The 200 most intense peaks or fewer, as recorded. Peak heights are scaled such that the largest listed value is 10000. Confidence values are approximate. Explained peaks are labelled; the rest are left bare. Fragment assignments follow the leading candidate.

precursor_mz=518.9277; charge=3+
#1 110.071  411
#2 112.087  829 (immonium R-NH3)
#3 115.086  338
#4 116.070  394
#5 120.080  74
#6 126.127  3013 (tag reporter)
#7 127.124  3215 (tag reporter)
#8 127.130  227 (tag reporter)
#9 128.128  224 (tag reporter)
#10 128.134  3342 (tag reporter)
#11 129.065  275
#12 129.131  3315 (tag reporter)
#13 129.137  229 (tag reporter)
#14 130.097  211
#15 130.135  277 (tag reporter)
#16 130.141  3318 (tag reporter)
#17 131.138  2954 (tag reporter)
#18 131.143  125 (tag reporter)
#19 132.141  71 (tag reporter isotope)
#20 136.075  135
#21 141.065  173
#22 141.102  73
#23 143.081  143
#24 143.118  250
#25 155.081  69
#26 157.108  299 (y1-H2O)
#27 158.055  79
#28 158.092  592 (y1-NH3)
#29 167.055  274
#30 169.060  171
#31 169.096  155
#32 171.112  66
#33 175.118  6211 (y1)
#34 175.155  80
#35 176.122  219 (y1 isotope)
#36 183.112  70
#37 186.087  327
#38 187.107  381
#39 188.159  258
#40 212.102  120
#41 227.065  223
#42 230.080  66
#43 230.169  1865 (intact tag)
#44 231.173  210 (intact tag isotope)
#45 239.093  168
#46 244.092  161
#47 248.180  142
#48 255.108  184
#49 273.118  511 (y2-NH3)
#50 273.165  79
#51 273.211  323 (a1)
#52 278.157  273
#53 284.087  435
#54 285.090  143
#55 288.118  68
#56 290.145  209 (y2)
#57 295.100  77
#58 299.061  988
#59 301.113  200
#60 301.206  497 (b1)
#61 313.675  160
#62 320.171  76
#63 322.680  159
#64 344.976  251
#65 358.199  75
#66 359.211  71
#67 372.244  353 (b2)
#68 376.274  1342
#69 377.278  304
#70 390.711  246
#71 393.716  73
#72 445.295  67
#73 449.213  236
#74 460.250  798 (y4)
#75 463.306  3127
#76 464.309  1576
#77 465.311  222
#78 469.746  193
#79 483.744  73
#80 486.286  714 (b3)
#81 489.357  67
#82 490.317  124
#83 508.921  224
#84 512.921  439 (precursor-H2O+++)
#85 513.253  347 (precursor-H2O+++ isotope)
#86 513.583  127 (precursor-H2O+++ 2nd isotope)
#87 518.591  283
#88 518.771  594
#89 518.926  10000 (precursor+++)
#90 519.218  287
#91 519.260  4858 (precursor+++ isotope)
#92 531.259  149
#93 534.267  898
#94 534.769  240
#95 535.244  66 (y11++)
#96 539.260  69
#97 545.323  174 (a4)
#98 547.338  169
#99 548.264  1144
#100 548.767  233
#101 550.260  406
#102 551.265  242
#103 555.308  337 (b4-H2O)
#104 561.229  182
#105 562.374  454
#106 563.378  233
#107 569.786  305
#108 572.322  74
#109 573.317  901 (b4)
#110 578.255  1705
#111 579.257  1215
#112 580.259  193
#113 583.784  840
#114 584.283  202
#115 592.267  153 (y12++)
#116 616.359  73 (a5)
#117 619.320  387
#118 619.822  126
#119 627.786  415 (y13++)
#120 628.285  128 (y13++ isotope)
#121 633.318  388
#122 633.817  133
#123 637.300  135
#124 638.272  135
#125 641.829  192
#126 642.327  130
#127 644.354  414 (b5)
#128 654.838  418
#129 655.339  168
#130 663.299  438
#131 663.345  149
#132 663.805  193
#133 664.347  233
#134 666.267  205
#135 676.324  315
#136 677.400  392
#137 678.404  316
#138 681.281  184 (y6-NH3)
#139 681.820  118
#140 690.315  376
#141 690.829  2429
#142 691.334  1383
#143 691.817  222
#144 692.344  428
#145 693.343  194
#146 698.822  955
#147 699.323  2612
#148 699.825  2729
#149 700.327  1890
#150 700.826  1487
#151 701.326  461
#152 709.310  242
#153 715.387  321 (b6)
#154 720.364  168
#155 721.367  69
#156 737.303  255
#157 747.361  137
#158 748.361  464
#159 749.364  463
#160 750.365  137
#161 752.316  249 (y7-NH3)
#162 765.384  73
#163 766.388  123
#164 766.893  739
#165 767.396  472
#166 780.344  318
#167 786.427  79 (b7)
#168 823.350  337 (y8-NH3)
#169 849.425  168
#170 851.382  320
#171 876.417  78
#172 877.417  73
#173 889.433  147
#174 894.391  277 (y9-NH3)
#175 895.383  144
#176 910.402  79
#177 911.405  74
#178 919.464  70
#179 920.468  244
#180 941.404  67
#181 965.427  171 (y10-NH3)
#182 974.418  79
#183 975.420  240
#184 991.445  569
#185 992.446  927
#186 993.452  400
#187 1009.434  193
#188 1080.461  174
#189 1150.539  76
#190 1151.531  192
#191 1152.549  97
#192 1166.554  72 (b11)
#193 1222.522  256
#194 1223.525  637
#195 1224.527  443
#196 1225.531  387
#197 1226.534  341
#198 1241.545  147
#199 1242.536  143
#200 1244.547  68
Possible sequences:
1. [TMT6plex]-AANSAAAASEAVDR with a sodium ion in place of a proton (+21.982 Da) (unlocalised) (90%)
Organism: Chlamydomonas reinhardtii
Precursor neutral mass: 1553.761 Da

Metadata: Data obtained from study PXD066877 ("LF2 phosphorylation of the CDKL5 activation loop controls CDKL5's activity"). Taxon: Chlamydomonas reinhardtii. Sample conditions: method: TMT 6-plex, Q Exactive Plus. Enzyme: trypsin. Fragmentation method: HCD.